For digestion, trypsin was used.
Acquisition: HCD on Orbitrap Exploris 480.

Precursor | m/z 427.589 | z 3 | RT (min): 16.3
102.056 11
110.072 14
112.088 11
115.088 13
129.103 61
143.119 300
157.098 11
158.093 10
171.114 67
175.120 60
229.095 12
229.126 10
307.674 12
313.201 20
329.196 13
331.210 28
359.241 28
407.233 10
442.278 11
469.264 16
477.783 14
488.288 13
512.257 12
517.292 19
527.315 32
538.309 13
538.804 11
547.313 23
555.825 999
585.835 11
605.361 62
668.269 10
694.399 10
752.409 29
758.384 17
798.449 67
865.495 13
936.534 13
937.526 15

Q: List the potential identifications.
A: AVGVRPNVELAR
Est. probability: 0.99

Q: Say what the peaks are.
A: 175.120 [y1], 359.241 [y3], 488.288 [y4], 798.449 [y7], 477.783 [y8++], 527.315 [y9++], 555.825 [y10++], 605.361 [y11++], 171.114 [b2], 694.399 [b7], 158.093 [y1-NH3], 936.534 [y8-H2O], 937.526 [y8-NH3], 469.264 [y8-NH3++], 547.313 [y10-NH3++], 143.119 [a2], 129.103 [internal VG-CO], 157.098 [internal VG], 313.201 [internal GVR], 102.056 [immonium E], 112.088 [immonium R-NH3]

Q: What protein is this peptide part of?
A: NADPH-dependent 2,4-dienoyl-CoA reductase, sulfur reductase (SAMN02745219_01747, A0A1M6GIJ0, Desulfofundulus thermosubterraneus), residues 249 to 260.

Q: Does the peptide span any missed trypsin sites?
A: Zero.